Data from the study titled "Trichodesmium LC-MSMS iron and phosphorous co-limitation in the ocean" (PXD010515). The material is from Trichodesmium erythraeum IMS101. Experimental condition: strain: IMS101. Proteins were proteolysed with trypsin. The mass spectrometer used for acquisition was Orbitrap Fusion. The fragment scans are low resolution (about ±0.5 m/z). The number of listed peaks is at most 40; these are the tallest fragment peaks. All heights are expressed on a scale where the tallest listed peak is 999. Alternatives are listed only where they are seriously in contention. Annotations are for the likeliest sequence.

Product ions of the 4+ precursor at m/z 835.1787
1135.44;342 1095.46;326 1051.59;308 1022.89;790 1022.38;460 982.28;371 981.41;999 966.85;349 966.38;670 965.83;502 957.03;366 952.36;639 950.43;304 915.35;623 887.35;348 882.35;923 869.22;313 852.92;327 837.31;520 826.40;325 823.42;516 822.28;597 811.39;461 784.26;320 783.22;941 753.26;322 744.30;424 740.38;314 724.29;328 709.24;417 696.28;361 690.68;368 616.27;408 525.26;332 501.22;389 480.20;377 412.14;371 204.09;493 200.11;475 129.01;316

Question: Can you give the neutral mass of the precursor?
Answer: Computed: 3336.686 Da. Method: (m/z − 1.00728) × 4.

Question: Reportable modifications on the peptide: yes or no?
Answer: None.

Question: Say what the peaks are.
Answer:
y2 +GK: 204.09
y4 +FE: 480.20
y6 +SE: 696.28
y7 +S: 783.22
y8 +V: 882.35
y9 +V: 981.41
y17++: 887.35
y18++ +G: 915.35
y19++ +T: 965.83
y20++ +L: 1022.38
b2 +AK: 200.11
b5 +LPD: 525.26
b7 +AQ: 724.29
b10 +VEV: 1051.59
y1-H2O: 129.01
y7 isotope: 784.26
y9 isotope: 982.28

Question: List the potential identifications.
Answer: AKLPDAQVEVQDLTGGGDHLQAIVVSSEFEGK, 0.99

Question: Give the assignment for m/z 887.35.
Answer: The ion observed at m/z 887.35 is y17++. It represents the last 17 residues (GGDHLQAIVVSSEFEGK), charge 2+.